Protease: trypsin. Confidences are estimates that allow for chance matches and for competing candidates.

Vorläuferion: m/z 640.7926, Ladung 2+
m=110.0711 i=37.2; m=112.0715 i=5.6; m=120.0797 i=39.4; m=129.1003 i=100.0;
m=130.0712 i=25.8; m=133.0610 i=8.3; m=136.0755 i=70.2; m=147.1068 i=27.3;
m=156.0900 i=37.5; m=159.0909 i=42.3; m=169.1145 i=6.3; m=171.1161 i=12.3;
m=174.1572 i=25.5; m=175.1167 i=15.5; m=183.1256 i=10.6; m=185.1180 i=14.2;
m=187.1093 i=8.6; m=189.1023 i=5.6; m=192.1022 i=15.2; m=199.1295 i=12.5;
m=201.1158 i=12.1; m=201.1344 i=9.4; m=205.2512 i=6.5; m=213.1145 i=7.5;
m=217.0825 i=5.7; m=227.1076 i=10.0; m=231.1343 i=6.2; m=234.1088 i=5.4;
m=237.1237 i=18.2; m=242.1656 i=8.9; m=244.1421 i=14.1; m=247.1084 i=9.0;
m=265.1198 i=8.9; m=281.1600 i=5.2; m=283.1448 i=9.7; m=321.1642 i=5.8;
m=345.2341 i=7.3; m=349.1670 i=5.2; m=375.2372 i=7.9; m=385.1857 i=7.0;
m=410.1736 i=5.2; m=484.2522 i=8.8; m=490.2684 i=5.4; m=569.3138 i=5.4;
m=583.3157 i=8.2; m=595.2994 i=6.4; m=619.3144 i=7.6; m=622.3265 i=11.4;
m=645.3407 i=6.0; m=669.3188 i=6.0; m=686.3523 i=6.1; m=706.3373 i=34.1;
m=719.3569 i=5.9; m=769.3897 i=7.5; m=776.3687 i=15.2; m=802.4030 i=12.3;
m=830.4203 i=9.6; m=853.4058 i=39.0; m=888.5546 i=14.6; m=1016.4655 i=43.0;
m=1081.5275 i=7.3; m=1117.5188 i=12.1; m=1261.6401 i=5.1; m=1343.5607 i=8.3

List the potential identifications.
YTYFSEDLSR
P(correct): 0.99

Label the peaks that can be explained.
120.0797  imm(F)
136.0755  imm(Y)
175.1167  y1
237.1237  a2
244.1421  y2-H2O
247.1084  b2-H2O
265.1198  b2
375.2372  y3
410.1736  b3-H2O
490.2684  y4
619.3144  y5
706.3373  y6
853.4058  y7
1016.4655  y8
1117.5188  y9

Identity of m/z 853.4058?
m/z 853.4058 represents y7, namely the last 7 residues (FSEDLSR), charge 1+.